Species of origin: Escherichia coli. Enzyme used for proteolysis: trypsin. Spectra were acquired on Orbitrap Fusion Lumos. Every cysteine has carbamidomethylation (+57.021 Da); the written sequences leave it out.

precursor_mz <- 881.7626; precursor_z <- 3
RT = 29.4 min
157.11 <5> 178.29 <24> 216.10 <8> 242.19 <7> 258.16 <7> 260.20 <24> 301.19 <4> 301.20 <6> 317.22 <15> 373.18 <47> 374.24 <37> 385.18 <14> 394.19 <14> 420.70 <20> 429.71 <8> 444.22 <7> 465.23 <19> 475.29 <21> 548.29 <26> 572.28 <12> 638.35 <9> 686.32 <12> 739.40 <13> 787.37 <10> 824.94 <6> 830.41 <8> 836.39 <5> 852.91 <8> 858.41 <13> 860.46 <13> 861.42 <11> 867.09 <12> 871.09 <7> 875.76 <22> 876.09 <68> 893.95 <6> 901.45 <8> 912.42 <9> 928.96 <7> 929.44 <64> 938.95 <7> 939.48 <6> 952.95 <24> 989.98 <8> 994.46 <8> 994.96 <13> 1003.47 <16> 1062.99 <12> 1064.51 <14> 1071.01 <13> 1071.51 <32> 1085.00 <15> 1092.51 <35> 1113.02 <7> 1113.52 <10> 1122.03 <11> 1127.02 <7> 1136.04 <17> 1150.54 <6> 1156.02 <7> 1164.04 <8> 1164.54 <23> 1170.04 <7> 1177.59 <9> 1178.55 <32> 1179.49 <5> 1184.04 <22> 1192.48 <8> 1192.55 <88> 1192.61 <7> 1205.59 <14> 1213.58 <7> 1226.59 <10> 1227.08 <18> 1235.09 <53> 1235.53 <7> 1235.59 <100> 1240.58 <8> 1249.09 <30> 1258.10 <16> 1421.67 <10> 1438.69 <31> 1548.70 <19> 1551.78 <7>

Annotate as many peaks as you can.
216.10: internal NT, 242.19: y2-H2O, 258.16: b2, 260.20: y2, 317.22: y3, 373.18: b3, 374.24: y4, 385.18: b7-H2O(2+), 394.19: b7(2+), 420.70: b8-H2O(2+), 429.71: b8(2+), 444.22: b4, 465.23: b9(2+), 475.29: y5, 548.29: y10(2+), 572.28: b5, 638.35: y6, 686.32: b6, 739.40: y7, 787.37: b7, 830.41: a8, 852.91: b16(2+), 858.41: b8, 875.76: precursor-H2O(3+), 876.09: precursor-NH3(3+), 901.45: a9, 912.42: b9-NH3, 928.96: y18(2+), 929.44: b9, 939.48: y9, 952.95: b18(2+), 994.46: b19-H2O(2+), 994.96: b19-NH3(2+), 1003.47: b19(2+), 1064.51: a10, 1085.00: b20(2+), 1092.51: b10, 1127.02: b21-NH3(2+), 1164.04: b22(2+), 1177.59: a11, 1184.04: b23-NH3(2+), 1192.55: b23(2+), 1205.59: b11, 1235.09: y24-H2O(2+), 1235.59: y24-H2O(2+)+i, 1240.58: b24-NH3(2+), 1249.09: b24(2+), 1421.67: y14-NH3, 1438.69: y14, 1548.70: b15, 1551.78: y15

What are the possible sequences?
{"RTDAQNTAAYIGNGDRAETYTGGLK": "confident"}

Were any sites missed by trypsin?
It contains 2, located after R1 and R16.

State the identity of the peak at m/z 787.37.
Peak m/z 787.37 -> b7: the first 7 residues (RTDAQNT), charge 1+.

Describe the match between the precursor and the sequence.
Calculated m/z 881.7634 implies an error of -0.9 ppm.